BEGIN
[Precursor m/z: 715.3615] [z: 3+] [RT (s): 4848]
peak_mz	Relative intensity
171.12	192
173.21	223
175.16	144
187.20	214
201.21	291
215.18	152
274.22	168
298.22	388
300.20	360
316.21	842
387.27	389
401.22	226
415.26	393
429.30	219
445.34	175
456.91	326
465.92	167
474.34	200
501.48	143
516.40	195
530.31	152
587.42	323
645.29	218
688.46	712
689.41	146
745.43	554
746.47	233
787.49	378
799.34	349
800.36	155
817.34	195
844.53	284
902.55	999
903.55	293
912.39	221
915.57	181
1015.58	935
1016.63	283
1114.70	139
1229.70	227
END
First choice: [Delta:H(2)C(2)]-SGETEDATIADLAVGTAAGQIK (fairly confident)
Calculated monoisotopic mass: 2143.0645 Da
Cleavages seen: 15 of 21
Neutral mass: 2143.063 Da
Order not fixed by the main ion series: S1-G2, A7-T8, D11-L12, G19-K22
Annotation: b2 = 171.12 | b4 2+ = 201.21 | b3 = 300.20 | b4 = 401.22 | y4 = 445.34 | b9 2+ = 465.92 | b10 2+ = 501.48 | y5 = 516.40 | b5 = 530.31 | y6 = 587.42 | b6 = 645.29 | y7 = 688.46 | y7 iso1 = 689.41 | y8 = 745.43 | y8 iso1 = 746.47 | b8-H2O = 799.34 | b8-H2O iso1 = 800.36 | b8 = 817.34 | y9 = 844.53 | b9-H2O = 912.39 | y10 = 915.57 | b12 = 1229.70

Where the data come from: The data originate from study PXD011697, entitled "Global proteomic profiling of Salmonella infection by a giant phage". Recorded for this sample: organism: Salmonella enterica serovar Typhimurium; material: cells; medium: M9CA medium with glucose. The sample was digested using trypsin. Acquisition was done on Orbitrap Fusion Lumos. Fragment m/z values are accurate only to about 0.5.